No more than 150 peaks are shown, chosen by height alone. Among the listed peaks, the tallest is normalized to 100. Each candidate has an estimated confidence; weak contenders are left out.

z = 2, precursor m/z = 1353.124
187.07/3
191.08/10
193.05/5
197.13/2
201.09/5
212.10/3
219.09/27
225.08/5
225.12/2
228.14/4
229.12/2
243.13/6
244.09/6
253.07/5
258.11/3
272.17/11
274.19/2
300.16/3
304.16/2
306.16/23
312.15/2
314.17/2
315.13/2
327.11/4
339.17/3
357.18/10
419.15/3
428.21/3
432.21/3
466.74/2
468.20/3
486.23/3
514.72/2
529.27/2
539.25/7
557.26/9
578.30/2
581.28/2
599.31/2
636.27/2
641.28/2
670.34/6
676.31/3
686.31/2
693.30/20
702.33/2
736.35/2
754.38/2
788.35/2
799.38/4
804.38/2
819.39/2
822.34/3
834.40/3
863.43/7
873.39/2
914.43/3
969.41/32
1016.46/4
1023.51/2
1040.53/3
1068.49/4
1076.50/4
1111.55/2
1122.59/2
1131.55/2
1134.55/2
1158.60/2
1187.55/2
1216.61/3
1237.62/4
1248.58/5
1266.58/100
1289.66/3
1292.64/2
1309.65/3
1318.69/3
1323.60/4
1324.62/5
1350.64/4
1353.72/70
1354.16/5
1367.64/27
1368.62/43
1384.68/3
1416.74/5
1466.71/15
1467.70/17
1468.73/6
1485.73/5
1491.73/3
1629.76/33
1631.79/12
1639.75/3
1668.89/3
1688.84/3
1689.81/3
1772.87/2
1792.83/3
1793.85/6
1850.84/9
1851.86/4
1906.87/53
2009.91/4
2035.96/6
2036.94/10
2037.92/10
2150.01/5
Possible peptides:
1. AELGGELEGGYYVTPTVFEGTNDMR (confident)
Modified residues: none
Chemical formula: C118H177N29O42S
Calculated monoisotopic mass: 2704.2327 Da
Intensity explained: 49%
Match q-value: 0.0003
Source protein: EPTC-inducible aldehyde dehydrogenase (thcA, A0ABY3YSX5)
Precursor neutral mass: 2704.233 Da
Peak assignments: 187.07 is int GE, 201.09 is b2+, 225.12 is int EL-H2O, 228.14 is int LGG, 243.13 is int EL, 244.09 is int GGE, 300.16 is int ELG, 306.16 is y2+, 314.17 is b3+, 357.18 is int ELGG, 428.21 is b5+, 529.27 is a6+, 539.25 is b6-H2O+, 557.26 is b6+, 636.27 is y5+, 670.34 is b7+, 693.30 is y6+, 799.38 is b8+, 822.34 is y7+, 969.41 is y8+, 1068.49 is y9+, 1076.50 is b11+, 1187.55 is y22-H2O++, 1248.58 is y11-H2O+, 1266.58 is y11+, 1367.64 is y12+, 1466.71 is y13+, 1629.76 is y14+, 1792.83 is y15+, 1793.85 is y15+ isotope, 1906.87 is y17+

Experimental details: The sample originates from Streptomyces rimosus subsp. rimosus. Glass-bead lysis in ammonium bicarbonate, trifluoroethanol, DTT/iodoacetamide, trypsin digestion, SepPak cleanup; nanoLC C18 67 min gradient on Q Exactive Plus, data-dependent top 10 HCD; MaxQuant label-free quantification. Sample details: material: cells. Digestion enzyme: trypsin. Processing: isotope clusters collapsed and converted to charge 1; other peaks left as measured.